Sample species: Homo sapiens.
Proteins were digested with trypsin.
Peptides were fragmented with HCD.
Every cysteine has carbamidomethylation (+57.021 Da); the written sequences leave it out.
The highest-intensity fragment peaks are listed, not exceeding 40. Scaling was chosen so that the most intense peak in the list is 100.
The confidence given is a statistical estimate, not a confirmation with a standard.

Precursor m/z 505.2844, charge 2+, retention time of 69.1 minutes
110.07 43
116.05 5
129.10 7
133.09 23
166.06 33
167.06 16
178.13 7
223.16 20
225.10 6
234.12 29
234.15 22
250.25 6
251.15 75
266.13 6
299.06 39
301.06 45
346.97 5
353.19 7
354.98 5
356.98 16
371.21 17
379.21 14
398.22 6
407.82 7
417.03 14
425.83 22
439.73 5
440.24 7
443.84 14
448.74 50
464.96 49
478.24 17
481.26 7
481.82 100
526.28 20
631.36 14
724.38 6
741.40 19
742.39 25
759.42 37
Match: LHQFLHSK
Match confidence: confident
Mods: none | Elemental formula: C47H72N14O11 | Monoisotopic mass: 1008.5505 Da | Intensity explained: 45% | Bonds covered: 6 of 7 | Protein: E3 ubiquitin-protein ligase TRIM69 (TRIM69, Q86WT6) | Taxon: Homo sapiens | Observed mass: 1008.554 Da | Order not shown by the fragments: S7-K8
What each peak is: y2+ = 234.15 | y3+ = 371.21 | y5+ = 631.36 | y6+ = 759.42 | y7++ = 448.74 | b2+ = 251.15 | b3+ = 379.21 | b4+ = 526.28 | y1-H2O+ = 129.10 | y3-H2O+ = 353.19 | y6-H2O+ = 741.40 | y6-NH3+ = 742.39 | y7-H2O++ = 439.73 | a2+ = 223.16 | internal-HS = 225.10 | internal-HQ = 266.13 | internal-FLH = 398.22 | H immonium = 110.07